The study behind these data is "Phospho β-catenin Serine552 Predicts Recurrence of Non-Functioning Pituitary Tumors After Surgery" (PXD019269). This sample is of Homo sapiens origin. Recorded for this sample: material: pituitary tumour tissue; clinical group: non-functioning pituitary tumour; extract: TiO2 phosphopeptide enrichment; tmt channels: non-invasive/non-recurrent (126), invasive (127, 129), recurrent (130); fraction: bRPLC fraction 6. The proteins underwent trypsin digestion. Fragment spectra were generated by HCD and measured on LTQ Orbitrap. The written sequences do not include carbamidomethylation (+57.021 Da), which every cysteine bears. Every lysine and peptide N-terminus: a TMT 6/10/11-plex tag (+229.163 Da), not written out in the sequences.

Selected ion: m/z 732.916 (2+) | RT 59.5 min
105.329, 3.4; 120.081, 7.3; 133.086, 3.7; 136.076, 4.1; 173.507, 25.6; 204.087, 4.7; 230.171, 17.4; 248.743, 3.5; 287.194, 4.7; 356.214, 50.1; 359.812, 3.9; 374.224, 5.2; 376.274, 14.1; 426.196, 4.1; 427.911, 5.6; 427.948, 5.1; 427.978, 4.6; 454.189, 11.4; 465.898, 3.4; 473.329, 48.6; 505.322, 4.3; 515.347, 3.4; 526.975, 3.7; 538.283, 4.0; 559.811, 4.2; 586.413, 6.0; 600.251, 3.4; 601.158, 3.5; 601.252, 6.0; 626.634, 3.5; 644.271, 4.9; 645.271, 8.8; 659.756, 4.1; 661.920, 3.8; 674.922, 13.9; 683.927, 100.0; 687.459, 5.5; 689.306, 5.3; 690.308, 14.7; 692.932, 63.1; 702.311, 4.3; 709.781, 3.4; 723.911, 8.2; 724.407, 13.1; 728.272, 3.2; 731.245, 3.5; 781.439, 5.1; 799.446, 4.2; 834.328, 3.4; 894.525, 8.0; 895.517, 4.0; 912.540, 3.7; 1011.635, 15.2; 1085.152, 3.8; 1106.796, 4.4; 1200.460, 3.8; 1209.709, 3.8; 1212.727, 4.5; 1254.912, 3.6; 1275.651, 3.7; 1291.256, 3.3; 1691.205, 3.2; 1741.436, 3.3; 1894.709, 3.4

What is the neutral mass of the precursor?
1463.817 Da, which is the difference m/z − 1.00728 multiplied by 2.

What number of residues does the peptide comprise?
Residue count: 9.

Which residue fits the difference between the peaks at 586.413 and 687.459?
The interval measures 101.046 and matches threonine (T), residue mass 101.048.

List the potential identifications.
GS[Phospho]PNLTLPK
How sure: 0.99
Alternatives: none close

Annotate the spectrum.
cleaved tag at 230.171, b1 at 287.194, b2-H3PO4 at 356.214, y1 at 376.274, a2 at 426.196, b2 at 454.189, y2 at 473.329, y3 at 586.413, parent-H3PO4(2+) at 683.927, y4 at 687.459, parent-H2O(2+) at 723.911, parent-NH3(2+) at 724.407, b6-H3PO4 at 781.439, b7-H3PO4 at 894.525, y7 at 1011.635

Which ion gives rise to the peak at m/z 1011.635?
At m/z 1011.635 the ion is y7, which denotes the last 7 residues (PNLTLPK), charge 1+.

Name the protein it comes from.
Tyrosine-protein phosphatase non-receptor type 13 (PTPN13, Q12923), residues 2031 to 2039.

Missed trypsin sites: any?
Missed sites: 0.